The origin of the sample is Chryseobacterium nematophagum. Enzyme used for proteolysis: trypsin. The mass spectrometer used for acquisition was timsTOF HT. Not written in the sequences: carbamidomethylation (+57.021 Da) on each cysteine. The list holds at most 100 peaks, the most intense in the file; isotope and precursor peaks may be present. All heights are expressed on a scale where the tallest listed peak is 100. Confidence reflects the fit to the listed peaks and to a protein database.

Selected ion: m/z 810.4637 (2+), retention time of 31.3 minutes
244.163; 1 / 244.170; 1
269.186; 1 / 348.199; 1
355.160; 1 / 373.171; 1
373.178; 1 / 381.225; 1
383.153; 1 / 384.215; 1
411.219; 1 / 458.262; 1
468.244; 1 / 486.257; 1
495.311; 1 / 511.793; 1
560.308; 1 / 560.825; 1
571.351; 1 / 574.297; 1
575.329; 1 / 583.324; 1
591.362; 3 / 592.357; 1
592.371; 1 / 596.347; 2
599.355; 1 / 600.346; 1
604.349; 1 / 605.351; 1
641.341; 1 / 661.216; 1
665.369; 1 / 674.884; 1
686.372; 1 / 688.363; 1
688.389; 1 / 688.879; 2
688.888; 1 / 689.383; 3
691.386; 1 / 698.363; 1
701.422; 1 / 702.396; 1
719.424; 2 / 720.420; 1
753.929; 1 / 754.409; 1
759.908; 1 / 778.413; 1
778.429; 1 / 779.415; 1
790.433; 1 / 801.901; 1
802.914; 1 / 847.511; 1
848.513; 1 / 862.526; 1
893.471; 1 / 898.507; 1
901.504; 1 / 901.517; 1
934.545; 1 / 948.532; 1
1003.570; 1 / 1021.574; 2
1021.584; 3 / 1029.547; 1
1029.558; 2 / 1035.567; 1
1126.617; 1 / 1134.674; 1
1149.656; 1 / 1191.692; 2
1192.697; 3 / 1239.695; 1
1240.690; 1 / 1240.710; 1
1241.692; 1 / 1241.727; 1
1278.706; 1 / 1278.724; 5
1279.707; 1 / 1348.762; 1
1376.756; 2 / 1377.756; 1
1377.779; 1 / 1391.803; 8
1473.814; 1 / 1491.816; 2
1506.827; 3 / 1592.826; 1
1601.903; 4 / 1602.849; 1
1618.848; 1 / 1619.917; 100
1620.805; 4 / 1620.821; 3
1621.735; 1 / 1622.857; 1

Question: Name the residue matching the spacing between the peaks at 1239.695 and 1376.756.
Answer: Gap of 137.061 observed, consistent with residue mass 137.059 for histidine (H).

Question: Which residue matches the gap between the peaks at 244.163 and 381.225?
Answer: Delta = 137.062; match: histidine (H) (residue mass 137.059).

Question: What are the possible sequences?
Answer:
#1 IDISGLSSKQPLHPK: confident

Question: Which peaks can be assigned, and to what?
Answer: 1619.92 (prec); 1391.80 (y13); 1278.72 (y12); 591.36 (y5); 1506.83 (y14); 689.38 (b13²⁺+i); 688.88 (b13²⁺); 719.42 (y6); 1376.76 (b13); 1029.56 (b10); 596.35 (y11²⁺); 1191.69 (y11); 1021.57 (y9); 934.55 (y8); 486.26 (b5); 244.16 (y2); 592.37 (y5+i); 847.51 (y7); 381.23 (y3); 1348.76 (a13); 1134.67 (y10); 1239.70 (b12); 848.51 (y7+i); 686.37 (b7); 702.40 (y6-NH3); 1377.76 (b13+i); 373.17 (int. DISG); 901.50 (b9); 411.22 (b4-H2O); 458.26 (a5); 468.24 (b5-H2O); 1473.81 (b14); 1240.69 (b12+i); 1126.62 (b11); 1003.57 (y9-H2O)

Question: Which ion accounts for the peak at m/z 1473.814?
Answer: You are looking at b14 at m/z 1473.814, which corresponds to the first 14 residues (IDISGLSSKQPLHP), charge 1+.

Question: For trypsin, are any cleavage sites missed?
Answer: The sequence shows 1: after K9.

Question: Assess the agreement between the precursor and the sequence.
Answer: Theoretical m/z 810.4594; mass error +5.3 ppm.

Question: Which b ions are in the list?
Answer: b5, b7, b9, b10, b11, b12, b13 and b14.